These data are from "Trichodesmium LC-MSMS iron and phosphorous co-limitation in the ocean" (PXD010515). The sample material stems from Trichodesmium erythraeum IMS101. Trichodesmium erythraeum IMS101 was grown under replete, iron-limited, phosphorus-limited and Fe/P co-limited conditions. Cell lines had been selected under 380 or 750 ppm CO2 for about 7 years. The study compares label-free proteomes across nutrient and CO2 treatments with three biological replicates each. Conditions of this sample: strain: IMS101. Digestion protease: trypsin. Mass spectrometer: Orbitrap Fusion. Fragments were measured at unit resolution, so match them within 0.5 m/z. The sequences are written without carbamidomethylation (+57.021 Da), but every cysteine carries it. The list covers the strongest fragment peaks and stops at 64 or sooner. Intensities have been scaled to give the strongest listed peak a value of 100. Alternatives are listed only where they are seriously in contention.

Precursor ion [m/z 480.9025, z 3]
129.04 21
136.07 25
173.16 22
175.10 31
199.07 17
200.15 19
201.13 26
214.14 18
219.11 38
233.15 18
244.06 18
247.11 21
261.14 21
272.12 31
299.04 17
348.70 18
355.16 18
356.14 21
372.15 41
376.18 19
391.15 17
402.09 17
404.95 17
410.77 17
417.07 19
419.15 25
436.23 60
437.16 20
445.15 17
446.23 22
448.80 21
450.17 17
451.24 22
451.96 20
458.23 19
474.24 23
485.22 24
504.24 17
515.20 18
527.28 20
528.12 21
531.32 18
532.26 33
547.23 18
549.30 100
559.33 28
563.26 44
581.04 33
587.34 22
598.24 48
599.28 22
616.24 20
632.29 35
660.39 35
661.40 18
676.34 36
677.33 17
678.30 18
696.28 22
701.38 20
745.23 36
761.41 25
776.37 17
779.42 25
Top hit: KNEPEFM(ox)LNFR
P(correct): 99%
Next best: n/a
Mods: oxidation on M7
Calculated monoisotopic mass: 1439.6867 Da
Intensity explained: 32%
Protein: Iron-regulated ABC transporter membrane component SufB (Tery_4355, Q10WM7)
Residues: 42-52
Measured neutral mass: 1439.686 Da
Annotated peaks: y1 175.10 | y5^2+ 348.70 | b3-NH3 355.16 | b3 372.15 | y3-NH3 419.15 | y3 436.23 | y3 iso1 437.16 | b4-H2O 451.24 | y4-H2O 531.32 | y4-NH3 532.26 | y4 549.30 | b5 598.24 | b5 iso1 599.28 | y5 696.28 | b6 745.23